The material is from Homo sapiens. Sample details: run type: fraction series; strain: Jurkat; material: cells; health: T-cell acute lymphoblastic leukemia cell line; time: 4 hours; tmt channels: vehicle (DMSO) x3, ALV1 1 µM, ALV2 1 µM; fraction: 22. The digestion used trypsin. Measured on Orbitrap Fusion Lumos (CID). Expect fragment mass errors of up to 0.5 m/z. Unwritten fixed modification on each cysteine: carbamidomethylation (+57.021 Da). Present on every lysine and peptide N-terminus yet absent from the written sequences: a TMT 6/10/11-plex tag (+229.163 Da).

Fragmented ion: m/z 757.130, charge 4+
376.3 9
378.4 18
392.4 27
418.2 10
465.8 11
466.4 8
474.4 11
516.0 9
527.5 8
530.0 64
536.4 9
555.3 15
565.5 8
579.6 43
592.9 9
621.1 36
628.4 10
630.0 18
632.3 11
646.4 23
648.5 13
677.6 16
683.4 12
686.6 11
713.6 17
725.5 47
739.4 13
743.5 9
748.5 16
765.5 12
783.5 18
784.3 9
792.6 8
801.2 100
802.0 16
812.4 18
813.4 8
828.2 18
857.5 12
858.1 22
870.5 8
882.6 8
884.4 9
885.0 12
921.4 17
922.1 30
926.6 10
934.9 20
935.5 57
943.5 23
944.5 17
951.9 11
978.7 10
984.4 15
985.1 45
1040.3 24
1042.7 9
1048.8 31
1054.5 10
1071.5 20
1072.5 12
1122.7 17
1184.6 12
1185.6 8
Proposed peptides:
1. EVTSHFQVTLNDIQLQMEQHNER (secure, 99%)
Chemical formula: C126[13C]4H206N37[15N]O43S
Matched intensity: 58%
Bonds covered: 17 of 22
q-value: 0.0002
Protein's organism: Homo sapiens
Stretches of unproven order: E1-S4, N21-R23
Peak assignments: 392.4 is b5++, 418.2 is y3, 465.8 is b6++, 527.5 is y8-H2O++, 530.0 is b7++, 536.4 is y8++, 555.3 is y4, 579.6 is b8++, 592.9 is y9++, 628.4 is b4-H2O, 630.0 is b9++, 646.4 is b4, 683.4 is y5, 686.6 is b10++, 713.6 is y11++, 743.5 is b11++, 765.5 is b5-H2O, 783.5 is b5, 784.3 is b5 13C, 801.2 is b12++, 812.4 is y6, 813.4 is y6 13C, 828.2 is y13++, 857.5 is b13++, 884.4 is y14++, 921.4 is b14++, 934.9 is y15++, 943.5 is y7, 944.5 is y7 13C, 984.4 is y16++, 1048.8 is y17++, 1054.5 is y8-NH3, 1071.5 is y8, 1072.5 is y8 13C, 1184.6 is y9, 1185.6 is y9 13C